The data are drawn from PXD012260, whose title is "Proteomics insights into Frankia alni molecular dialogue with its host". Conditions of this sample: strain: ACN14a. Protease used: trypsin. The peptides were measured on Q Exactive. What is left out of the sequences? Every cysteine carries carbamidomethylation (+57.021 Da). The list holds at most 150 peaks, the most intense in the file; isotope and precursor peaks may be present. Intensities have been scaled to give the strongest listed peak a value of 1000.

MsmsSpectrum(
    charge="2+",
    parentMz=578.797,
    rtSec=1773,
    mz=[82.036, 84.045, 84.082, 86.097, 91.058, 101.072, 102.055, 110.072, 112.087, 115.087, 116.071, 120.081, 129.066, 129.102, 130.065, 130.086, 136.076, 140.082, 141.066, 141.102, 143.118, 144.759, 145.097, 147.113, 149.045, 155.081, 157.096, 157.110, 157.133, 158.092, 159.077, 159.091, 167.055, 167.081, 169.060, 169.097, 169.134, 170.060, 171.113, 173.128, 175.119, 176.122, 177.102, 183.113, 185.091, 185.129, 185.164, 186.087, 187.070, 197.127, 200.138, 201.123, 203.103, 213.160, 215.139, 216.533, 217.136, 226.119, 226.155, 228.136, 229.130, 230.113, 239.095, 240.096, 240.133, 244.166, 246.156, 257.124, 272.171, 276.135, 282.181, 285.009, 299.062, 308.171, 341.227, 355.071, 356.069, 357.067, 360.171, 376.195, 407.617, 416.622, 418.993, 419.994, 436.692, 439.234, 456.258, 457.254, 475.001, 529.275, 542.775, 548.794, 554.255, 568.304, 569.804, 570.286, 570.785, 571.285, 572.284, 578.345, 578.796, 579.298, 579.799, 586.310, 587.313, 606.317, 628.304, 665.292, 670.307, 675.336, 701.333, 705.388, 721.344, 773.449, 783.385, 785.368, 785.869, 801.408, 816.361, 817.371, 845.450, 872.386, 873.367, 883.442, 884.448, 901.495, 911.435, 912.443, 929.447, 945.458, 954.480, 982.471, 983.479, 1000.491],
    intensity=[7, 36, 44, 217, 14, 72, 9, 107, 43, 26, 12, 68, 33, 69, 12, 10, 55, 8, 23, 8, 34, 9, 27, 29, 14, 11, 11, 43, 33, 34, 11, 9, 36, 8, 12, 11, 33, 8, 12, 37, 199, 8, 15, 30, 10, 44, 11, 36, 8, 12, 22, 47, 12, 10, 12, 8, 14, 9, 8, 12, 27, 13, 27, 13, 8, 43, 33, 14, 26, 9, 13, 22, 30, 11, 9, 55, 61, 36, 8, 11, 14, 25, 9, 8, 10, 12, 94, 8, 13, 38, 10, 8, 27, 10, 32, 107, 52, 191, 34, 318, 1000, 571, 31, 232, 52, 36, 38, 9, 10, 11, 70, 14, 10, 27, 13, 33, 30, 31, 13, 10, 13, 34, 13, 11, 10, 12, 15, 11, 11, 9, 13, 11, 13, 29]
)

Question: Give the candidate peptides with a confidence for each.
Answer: RALDDGPWAR (high, 99%)

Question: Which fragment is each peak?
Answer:
  86.097 immonium L/I
  112.087 immonium R-NH3
  157.110 y1-H2O+
  158.092 y1-NH3+
  159.091 immonium W
  175.119 y1+
  176.122 y1+ 13C
  229.130 y2-NH3+
  246.156 y2+
  341.227 b3+
  439.234 b4-NH3+
  456.258 b4+
  554.255 b5-NH3+
  570.286 parent-NH3++
  570.785 parent-NH3++ 13C
  571.285 b5+
  572.284 b5+ 13C
  578.796 parent++
  579.298 parent++ 13C
  579.799 parent++ 13C2
  586.310 y5+
  587.313 y5+ 13C
  628.304 b6+
  701.333 y6+
  816.361 y7+
  817.371 y7+ 13C
  883.442 a8+
  884.448 a8+ 13C
  911.435 b8+
  912.443 b8+ 13C
  929.447 y8+
  954.480 a9+
  982.471 b9+
  983.479 b9+ 13C
  1000.491 y9+

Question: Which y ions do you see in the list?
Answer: y1, y2, y5, y6, y7, y8 and y9.

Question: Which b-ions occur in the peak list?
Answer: b3, b4, b5, b6, b8 and b9.

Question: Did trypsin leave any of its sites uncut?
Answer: Missed cleavages: 1; C-terminal to R1.

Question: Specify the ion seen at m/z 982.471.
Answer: The peak at m/z 982.471 belongs to b9+, i.e. the first 9 residues (RALDDGPWA), charge 1+.